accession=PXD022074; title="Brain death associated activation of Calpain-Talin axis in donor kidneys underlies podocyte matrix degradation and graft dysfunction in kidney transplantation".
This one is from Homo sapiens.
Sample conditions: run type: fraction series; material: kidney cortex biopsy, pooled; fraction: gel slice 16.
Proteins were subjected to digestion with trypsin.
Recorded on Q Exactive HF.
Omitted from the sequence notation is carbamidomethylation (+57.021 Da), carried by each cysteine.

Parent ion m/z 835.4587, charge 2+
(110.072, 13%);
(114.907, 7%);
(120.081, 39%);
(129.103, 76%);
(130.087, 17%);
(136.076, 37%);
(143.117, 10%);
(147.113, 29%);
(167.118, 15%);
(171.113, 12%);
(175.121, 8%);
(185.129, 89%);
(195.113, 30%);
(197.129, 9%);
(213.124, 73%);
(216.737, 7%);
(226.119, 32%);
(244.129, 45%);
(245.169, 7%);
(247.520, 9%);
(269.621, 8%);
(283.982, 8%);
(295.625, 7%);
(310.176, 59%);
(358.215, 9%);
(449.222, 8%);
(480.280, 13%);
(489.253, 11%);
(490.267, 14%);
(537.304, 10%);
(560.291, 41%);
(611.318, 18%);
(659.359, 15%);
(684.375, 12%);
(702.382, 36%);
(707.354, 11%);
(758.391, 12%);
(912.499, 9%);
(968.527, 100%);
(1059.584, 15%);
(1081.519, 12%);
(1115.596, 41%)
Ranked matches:
1) [+42.0106]-GLVDKFPLFMAVYK - fair
Fragment matches: 120.08 is immonium F, 129.10 is y1-H2O, 130.09 is y1-NH3, 136.08 is immonium Y, 143.12 is AV-CO internal, 147.11 is y1, 171.11 is AV internal, 185.13 is a2, 195.11 is b2-H2O, 213.12 is b2, 244.13 is DK internal, 310.18 is y2, 358.22 is FPL internal, 449.22 is FMAV internal, 480.28 is y4, 489.25 is PLFM internal, 490.27 is VDKF internal, 537.30 is b5-H2O, 560.29 is PLFMA internal, 611.32 is y5, 659.36 is PLFMAV internal, 684.38 is b6-H2O, 702.38 is b6, 758.39 is y6, 968.53 is y8, 1059.58 is b9, 1115.60 is y9